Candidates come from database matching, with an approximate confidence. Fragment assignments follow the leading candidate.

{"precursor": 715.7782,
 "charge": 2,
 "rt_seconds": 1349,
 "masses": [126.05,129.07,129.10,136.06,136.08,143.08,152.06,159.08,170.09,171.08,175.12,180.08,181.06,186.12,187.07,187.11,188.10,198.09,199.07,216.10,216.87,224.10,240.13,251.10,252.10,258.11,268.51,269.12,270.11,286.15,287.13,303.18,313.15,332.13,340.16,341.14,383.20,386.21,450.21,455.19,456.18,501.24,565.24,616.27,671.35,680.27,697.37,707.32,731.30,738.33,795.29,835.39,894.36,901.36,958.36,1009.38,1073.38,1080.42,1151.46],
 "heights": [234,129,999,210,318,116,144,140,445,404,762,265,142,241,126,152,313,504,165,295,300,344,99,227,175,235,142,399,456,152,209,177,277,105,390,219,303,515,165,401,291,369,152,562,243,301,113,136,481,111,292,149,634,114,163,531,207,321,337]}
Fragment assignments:
y1	175.12
y7-CH4SO	894.36
y5-CH4SO	616.27
y8-CH4SO	1009.38
y3-CH4SO	386.21
b2-H2O	198.09
b3-NH3	270.11
b5-H2O	455.19
b3-H2O	269.12
b4-H2O	340.16
y4-CH4SO	501.24
y10-CH4SO	1151.46
y9-CH4SO	1080.42
imm Y	136.08
a2	188.10
y5	680.27
b2	216.10
y6	795.29
b5-NH3	456.18
internal AAD	258.11
b4-NH3	341.14
b3	287.13
y8	1073.38
y2	303.18
y3	450.21
b2-NH3	199.07
y7	958.36
y2-NH3	286.15
y4	565.24
Top hit: QSAADYDDDM[Oxidation]QR
Confidence: very high
PTMs: oxidation on M10; Molecular formula: C55H83N17O26S; Precursor error: +0.2 ppm; Intensity explained: 58%; Backbone bonds with an ion: 10 of 11; Neutral mass: 1429.542 Da

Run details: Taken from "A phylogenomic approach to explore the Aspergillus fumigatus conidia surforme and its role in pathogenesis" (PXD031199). Experimental condition: material: conidial surface peptides (trypsin shaving); medium: potato dextrose agar. The sample was digested using trypsin. The instrument used was Q Exactive HF.